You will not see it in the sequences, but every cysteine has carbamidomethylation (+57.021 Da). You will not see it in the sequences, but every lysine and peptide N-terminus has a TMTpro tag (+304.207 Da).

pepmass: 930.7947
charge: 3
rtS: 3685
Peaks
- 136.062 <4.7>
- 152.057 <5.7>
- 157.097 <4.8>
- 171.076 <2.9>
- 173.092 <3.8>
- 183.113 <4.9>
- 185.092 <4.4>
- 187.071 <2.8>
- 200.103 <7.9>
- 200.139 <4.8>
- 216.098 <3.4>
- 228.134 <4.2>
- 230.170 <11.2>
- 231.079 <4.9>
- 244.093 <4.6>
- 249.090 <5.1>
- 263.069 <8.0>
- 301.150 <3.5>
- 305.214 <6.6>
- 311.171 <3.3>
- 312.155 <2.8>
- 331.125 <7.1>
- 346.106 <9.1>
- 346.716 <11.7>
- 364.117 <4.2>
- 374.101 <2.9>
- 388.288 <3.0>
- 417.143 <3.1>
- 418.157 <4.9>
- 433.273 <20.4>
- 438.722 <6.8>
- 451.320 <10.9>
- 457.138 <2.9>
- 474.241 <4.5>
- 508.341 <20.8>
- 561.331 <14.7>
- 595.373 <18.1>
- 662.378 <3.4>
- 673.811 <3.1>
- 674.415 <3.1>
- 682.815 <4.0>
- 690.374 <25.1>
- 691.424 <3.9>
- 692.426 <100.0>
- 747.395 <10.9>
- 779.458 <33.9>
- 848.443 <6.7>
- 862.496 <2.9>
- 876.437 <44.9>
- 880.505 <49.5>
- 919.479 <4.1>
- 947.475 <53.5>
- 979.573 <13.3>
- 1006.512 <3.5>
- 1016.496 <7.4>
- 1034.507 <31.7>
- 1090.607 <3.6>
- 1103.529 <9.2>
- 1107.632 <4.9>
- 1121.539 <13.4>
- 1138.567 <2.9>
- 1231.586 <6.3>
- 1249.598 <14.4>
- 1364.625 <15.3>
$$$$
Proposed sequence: QQEGEASSQDM(+15.99)TAQVTSPSGK, 99%
Modified residues: oxidation on M11
Elemental formula: C101[13C]14H190N28[15N]4O45S
Calculated mass: 2789.3635 Da
Precursor error: -0.4 ppm
Explained intensity: 90%
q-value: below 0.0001
Protein's organism: Homo sapiens
Observed mass: 2789.362 Da
Order taken from the database: M11-A13
Fragment matches: 157.097 is SP-CO internal; 173.092 is TA internal; 185.092 is SP internal; 187.071 is EG internal; 200.103 is AQ internal; 200.139 is QV-CO internal; 216.098 is SQ internal; 228.134 is QV internal; 231.079 is M(+15.99)T-H2O internal; 244.093 is QD internal; 249.090 is M(+15.99)T internal; 263.069 is DM(+15.99) internal; 301.150 is TAQ internal; 305.214 is tag ion; 331.125 is SQD internal; 346.106 is DM(+15.99)T-H2O internal; 346.716 is y4++; 364.117 is DM(+15.99)T internal; 418.157 is SSQD internal; 433.273 is b1+; 451.320 is y1+; 508.341 is y2+; 561.331 is b2+; 595.373 is y3+; 662.378 is a3+; 674.415 is y4-H2O+; 690.374 is b3+; 692.426 is y4+; 747.395 is b4+; 779.458 is y5+; 848.443 is a5+; 862.496 is y6-H2O+; 876.437 is b5+; 880.505 is y6+; 919.479 is a6+; 947.475 is b6+; 979.573 is y7+; 1006.512 is a7+; 1016.496 is b7-H2O+; 1034.507 is b7+; 1090.607 is y8-NH3+; 1103.529 is b8-H2O+; 1107.632 is y8+; 1121.539 is b8+; 1231.586 is b9-H2O+; 1249.598 is b9+; 1364.625 is b10+

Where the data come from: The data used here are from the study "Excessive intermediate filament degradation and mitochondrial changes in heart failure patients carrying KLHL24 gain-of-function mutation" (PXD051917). The sample was prepared from Homo sapiens. For digestion, trypsin was used. Instrument: Orbitrap Exploris 480 (fragmentation by HCD).